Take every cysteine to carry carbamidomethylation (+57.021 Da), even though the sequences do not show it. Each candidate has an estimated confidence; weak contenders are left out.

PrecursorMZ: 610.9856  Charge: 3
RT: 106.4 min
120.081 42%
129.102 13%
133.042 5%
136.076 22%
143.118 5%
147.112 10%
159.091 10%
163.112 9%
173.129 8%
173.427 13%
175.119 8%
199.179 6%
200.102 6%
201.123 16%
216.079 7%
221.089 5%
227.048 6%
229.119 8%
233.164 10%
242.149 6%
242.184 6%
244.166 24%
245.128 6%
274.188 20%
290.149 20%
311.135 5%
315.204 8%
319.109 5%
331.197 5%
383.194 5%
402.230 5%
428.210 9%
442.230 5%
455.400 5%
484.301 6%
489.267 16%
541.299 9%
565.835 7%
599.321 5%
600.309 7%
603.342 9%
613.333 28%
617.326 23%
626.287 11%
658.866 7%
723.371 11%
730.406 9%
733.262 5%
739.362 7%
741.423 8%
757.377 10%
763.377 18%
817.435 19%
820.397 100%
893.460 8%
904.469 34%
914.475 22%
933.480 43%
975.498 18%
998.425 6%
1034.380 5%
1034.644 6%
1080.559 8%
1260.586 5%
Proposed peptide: VEQALSEVASSLQSSAPK
How sure: secure
Other possibilities: -
Mods: none | Formula: C77H131N21O30 | Error: -1.1 ppm | Cleavages seen: 14 of 17 | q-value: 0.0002 | Source protein: Tetratricopeptide repeat protein 7B (TTC7B, Q86TV6) | Protein positions: 668-685 | Protein's organism: Homo sapiens | Residues the ladder does not order: V1-E2, Q3-A4, S6-E7
Peak annotations:
| m/z | ion |
|---|---|
| 129.102 | y1-H2O |
| 147.112 | y1 |
| 201.123 | a2 |
| 229.119 | b2 |
| 244.166 | y2 |
| 315.204 | y3 |
| 402.230 | y4 |
| 428.210 | b4 |
| 442.230 | EQAL internal |
| 489.267 | y5 |
| 541.299 | b5 |
| 599.321 | y6-H2O |
| 600.309 | y6-NH3 |
| 617.326 | y6 |
| 730.406 | y7 |
| 739.362 | b7-H2O |
| 757.377 | b7 |
| 817.435 | y8 |
| 904.469 | y9 |
| 975.498 | y10 |

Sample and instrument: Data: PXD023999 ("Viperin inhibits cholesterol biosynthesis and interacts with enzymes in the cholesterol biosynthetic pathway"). Sample species: Homo sapiens. The study asks how the antiviral protein viperin affects cholesterol biosynthesis and which proteins it binds. FLAG-tagged viperin or empty vector was expressed in HEK293T cells, and anti-FLAG immunoprecipitates were analysed by label-free proteomics in triplicate to define the viperin interactome. Sample details: strain: HEK293T; material: cells; genotype: 3x-FLAG empty vector; treatment: anti-FLAG pull-down; extract: anti-FLAG immunoprecipitation. Cleavage enzyme: trypsin. Data were collected with HCD fragmentation on Orbitrap Fusion.